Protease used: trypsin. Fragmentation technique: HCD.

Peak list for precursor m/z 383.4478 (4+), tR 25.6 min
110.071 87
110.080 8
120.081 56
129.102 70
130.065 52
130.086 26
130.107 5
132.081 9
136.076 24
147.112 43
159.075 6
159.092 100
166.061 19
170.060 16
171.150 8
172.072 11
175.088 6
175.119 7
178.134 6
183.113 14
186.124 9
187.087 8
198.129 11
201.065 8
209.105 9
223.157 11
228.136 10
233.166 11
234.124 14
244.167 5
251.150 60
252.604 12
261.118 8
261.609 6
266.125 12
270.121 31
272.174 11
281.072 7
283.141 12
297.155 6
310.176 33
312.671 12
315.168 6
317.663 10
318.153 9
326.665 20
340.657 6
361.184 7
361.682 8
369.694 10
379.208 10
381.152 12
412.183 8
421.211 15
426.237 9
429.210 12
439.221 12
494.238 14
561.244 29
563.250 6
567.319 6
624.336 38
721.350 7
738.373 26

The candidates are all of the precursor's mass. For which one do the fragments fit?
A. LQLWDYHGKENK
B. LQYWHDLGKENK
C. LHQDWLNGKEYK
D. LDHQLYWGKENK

C, which is LHQDWLNGKEYK.

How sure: 0.99
Ions assigned: 110.071: imm. H, 129.102: y1-H2O, 130.086: y1-NH3, 130.107: y1-H2O M+1, 136.076: imm. Y, 147.112: y1, 159.092: imm. W, 172.072: internal-NG, 186.124: internal-GK, 223.157: a2, 228.136: internal-LN, 251.150: b2, 266.125: internal-HQ, 297.155: internal-GKE-H2O, 310.176: y2, 312.671: y5^2, 315.168: internal-GKE, 340.657: b5^2, 361.184: y6-NH3^2, 369.694: y6^2, 379.208: b3, 381.152: internal-HQD, 421.211: y3-H2O, 426.237: y7^2, 429.210: internal-NGKE, 439.221: y3, 494.238: b4, 567.319: y4, 624.336: y5, 721.350: y6-NH3, 738.373: y6